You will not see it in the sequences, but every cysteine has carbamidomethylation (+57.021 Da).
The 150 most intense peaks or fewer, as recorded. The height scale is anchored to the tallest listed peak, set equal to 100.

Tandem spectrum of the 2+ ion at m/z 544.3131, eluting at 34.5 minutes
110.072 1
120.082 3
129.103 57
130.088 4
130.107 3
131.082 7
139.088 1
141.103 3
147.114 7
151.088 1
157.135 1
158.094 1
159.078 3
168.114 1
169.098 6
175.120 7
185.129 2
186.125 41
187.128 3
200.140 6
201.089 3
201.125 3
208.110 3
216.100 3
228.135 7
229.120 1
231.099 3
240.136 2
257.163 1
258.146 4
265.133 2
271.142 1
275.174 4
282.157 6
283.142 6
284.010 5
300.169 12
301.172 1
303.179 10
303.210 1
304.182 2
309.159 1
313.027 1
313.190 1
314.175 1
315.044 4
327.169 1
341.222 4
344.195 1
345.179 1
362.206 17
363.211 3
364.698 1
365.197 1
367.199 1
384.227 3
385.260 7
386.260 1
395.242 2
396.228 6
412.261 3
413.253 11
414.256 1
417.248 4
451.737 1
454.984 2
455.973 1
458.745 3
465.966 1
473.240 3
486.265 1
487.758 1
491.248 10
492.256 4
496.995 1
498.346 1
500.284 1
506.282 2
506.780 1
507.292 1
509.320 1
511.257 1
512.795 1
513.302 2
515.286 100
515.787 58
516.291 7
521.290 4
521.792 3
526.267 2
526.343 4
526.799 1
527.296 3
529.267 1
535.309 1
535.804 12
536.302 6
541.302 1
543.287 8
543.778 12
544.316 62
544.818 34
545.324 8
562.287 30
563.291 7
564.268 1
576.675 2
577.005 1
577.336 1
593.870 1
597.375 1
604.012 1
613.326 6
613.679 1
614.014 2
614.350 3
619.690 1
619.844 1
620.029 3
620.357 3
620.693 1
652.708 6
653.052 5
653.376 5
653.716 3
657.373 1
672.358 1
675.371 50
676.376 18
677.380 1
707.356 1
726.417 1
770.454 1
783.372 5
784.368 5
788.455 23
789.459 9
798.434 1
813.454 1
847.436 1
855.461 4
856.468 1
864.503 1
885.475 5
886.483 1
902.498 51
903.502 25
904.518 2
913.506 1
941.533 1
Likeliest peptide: GKNILAESQK
Confidence: confident, 99%
Modifications: none | Source protein: Myosin light chain kinase 2, skeletal/cardiac muscle (MYLK2, Q9H1R3) | Species: Homo sapiens | Precursor neutral mass: 1086.612 Da
Ions assigned: 544.316 is p^2+, 129.103 is y1-18, 902.498 is y8, 675.371 is y6, 186.125 is b2, 544.818 is p^2+ isotope, 562.287 is y5, 903.502 is y8 isotope, 788.455 is y7, 676.376 is y6 isotope, 362.206 is y3, 300.169 is b3, 535.804 is p-17^2+, 413.253 is b4, 491.248 is y4, 789.459 is y7 isotope, 545.324 is p^2+ 2nd isotope, 147.114 is y1, 228.135 is internal-NI, 563.291 is y5 isotope, 385.260 is a4, 283.142 is b3-17, 536.302 is p-17^2+ isotope, 282.157 is b3-18, 396.228 is b4-17, 200.140 is internal-NI-28, 169.098 is b2-17, 885.475 is y8-17, 526.343 is b5, 130.088 is y1-17, 258.146 is y2-17, 492.256 is y4 isotope, 275.174 is y2, 341.222 is internal-NIL, 216.100 is internal-SQ, 473.240 is y4-18, 130.107 is y1-18 isotope, 201.089 is internal-AE, 187.128 is b2 isotope, 412.261 is internal-NILA, 363.211 is y3 isotope, 395.242 is b4-18, 185.129 is internal-LA, 726.417 is b7, 168.114 is b2-18, 498.346 is a5, 257.163 is y2-18, 301.172 is b3 isotope, 677.380 is y6 2nd isotope, 414.256 is b4 isotope, 597.375 is b6, 157.135 is internal-LA-28, 314.175 is internal-LAE, 535.309 is p-18^2+, 386.260 is a4 isotope, 345.179 is y3-17, 344.195 is y3-18, 507.292 is y9-17^2+, 886.483 is y8-17 isotope, 813.454 is b8

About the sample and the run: Organism of origin: Homo sapiens. The spectra were recorded with HCD fragmentation.